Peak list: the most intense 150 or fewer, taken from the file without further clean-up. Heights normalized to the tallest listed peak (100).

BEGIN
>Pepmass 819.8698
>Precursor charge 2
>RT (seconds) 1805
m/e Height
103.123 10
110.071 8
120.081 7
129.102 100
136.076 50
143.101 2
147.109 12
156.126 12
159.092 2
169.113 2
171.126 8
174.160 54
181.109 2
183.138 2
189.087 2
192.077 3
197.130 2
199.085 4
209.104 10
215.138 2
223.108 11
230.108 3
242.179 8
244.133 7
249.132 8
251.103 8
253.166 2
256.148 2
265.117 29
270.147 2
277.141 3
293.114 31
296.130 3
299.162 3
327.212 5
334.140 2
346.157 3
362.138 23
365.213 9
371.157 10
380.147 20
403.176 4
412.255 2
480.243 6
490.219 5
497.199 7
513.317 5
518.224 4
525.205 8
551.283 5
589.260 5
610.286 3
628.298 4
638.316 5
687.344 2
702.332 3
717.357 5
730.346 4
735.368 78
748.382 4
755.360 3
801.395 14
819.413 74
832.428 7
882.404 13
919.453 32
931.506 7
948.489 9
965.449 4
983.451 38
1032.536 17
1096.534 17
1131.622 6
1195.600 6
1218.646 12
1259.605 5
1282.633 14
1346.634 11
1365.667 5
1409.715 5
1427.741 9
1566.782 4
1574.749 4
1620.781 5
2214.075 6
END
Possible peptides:
#1 YESYITM(+15.99)PSADFAK: 0.99
Modifications: oxidation on M7; Chemical formula: C74H107N15O25S; Precursor error: -2.0 ppm; Cleavages seen: 9 of 13; Measured neutral mass: 1637.725 Da; Stretches of unproven order: Y1-E2, D11-K14
Identified fragments: 120.08: imm(F), 129.10: y1-18, 136.08: imm(Y), 197.13: int. IT-18, 215.14: int. IT, 223.11: int. SY-28, 251.10: int. SY, 265.12: a2, 293.11: b2, 334.14: int. ADF, 362.14: b3-18, 371.16: int. PSAD, 380.15: b3, 480.24: y4, 518.22: int. PSADF, 551.28: y5, 589.26: int. PSADFA, 638.32: y6, 717.36: y7-18, 735.37: y7, 882.40: y8, 919.45: y9-64, 965.45: y9-18, 983.45: y9, 1032.54: y10-64, 1096.53: y10, 1195.60: y11-64, 1259.61: y11, 1282.63: y12-64, 1346.63: y12

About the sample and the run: Enzyme used for proteolysis: trypsin.